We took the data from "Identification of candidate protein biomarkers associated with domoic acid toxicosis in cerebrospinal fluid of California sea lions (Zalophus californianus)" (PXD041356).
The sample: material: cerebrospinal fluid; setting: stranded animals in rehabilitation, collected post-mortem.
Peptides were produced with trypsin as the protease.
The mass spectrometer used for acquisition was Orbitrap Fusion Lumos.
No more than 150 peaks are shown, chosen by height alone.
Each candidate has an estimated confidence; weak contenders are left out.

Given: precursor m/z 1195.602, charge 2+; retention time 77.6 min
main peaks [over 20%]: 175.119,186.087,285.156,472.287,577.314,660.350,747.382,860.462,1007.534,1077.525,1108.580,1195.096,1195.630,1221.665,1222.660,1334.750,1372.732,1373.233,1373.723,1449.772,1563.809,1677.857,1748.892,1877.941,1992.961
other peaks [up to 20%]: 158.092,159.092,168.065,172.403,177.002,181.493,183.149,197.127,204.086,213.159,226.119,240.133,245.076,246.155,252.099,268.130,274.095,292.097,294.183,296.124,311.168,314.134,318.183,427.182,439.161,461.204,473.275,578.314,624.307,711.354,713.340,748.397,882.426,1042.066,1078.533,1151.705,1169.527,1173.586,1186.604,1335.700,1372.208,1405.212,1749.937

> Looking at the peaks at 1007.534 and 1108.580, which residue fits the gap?
The observed gap, 101.046, agrees with the residue mass of threonine (T), 101.048.

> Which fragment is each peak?
175.119 y1, 472.287 y4, 660.350 y6, 747.382 y7, 860.462 y8, 1007.534 y9, 1108.580 y10, 1221.665 y11, 1334.750 y12, 1449.772 y13, 1563.809 y14, 1677.857 y15, 1748.892 y16, 1877.941 y17, 1992.961 y18, 186.087 b2, 285.156 b3, 713.340 b7, 1169.527 b11, 268.130 b3-NH3, 158.092 a2, 1186.604 parent-H2O 2+, 197.127 PV internal, 213.159 VL internal, 245.076 DE internal, 1222.660 y11 M+1

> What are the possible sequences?
NAVLDEANNDILTFLSGMPVTR (good)

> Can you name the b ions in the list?
b2, b3, b7 and b11.

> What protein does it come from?
Diacylglycerol lipase-alpha (DAGLA, A0A6J2BYU3), residues 252 to 273.

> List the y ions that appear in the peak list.
y1, y4, y6, y7, y8, y9, y10, y11, y12, y13, y14, y15, y16, y17 and y18.

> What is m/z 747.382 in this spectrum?
It is y7 at m/z 747.382: the last 7 residues (SGMPVTR), charge 1+.